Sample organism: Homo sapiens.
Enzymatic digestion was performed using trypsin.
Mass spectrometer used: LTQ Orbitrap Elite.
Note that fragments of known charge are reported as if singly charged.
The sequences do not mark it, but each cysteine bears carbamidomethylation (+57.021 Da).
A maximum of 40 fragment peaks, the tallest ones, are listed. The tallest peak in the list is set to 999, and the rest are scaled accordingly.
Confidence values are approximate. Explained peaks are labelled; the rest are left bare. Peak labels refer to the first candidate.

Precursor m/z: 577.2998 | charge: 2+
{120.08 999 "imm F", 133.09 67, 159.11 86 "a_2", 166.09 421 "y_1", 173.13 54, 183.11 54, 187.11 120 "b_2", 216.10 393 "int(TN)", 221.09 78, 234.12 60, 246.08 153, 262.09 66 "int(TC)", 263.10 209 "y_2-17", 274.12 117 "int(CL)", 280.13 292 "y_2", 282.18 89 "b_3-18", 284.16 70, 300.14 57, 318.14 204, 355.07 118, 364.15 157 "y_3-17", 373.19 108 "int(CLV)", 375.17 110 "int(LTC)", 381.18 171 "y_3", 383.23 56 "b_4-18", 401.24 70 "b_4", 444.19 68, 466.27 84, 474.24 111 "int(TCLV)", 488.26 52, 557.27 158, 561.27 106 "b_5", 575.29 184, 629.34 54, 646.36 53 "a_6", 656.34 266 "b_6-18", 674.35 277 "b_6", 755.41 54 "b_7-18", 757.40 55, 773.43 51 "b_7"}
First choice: VSLTCLVTNF (confidence 0.99)
Mods: only the fixed ones; Mass error: +0.1 ppm; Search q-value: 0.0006; Observed mass: 1152.585 Da; Residues the ladder does not order: V1-S2, L3-T4